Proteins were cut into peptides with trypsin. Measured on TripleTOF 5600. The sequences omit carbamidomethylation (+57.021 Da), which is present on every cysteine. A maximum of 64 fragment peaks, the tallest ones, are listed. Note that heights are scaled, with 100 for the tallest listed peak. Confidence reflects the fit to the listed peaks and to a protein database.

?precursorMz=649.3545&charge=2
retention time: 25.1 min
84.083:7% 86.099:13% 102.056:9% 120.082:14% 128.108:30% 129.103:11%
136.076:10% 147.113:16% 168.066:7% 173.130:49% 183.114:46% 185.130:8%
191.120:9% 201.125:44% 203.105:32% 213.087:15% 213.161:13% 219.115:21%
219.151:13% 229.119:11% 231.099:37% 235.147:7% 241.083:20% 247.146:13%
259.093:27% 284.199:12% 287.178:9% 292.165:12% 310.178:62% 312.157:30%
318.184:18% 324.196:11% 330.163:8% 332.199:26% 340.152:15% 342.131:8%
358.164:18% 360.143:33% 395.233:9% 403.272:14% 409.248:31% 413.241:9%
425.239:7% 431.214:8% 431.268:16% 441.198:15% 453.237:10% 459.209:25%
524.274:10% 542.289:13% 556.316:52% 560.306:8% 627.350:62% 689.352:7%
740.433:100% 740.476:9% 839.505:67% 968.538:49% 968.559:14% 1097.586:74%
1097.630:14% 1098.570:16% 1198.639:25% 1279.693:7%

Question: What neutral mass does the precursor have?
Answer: That works out to 1296.694 Da: (m/z − 1.00728) × 2.

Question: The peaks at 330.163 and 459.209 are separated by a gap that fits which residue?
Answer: The step is 129.046; glutamate (E) has residue mass 129.043 and matches it.

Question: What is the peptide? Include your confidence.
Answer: VTEEVLAFVYK, 99%

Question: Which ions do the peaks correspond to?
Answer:
y6+: 740.433
y9+: 1097.586
y7+: 839.505
y5+: 627.350
y2+: 310.178
y4+: 556.316
y8+: 968.538
a2+: 173.130
b2-H2O+: 183.114
b2+: 201.125
internal-TE: 231.099
internal-TEE: 360.143
internal-TE-CO: 203.105
y3+: 409.248
b3-H2O+: 312.157
internal-EE: 259.093
internal-LAF: 332.199
b4+: 459.209
y10+: 1198.639
internal-AF: 219.115
internal-EE-H2O: 241.083
internal-EEV: 358.164
internal-AFV: 318.184
y1+: 147.113
internal-VLAF: 431.268
b4-H2O+: 441.198
internal-TE-H2O: 213.087
internal-EEV-H2O: 340.152
Imm-F: 120.082
Imm-L/I: 86.099
internal-VL: 213.161
internal-FV-CO: 219.151
internal-FV: 247.146
internal-VLA: 284.199
y2-H2O+: 292.165
y1-H2O+: 129.103
internal-EV: 229.119
Imm-Y: 136.076
internal-AF-CO: 191.120
Imm-E: 102.056
internal-EVLA: 413.241
internal-LA: 185.130
a4+: 431.214
internal-TEE-H2O: 342.131
b3+: 330.163

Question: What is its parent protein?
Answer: Fructose-bisphosphate aldolase (MS3_00007394, A0A095AKM1), residues 205 to 215.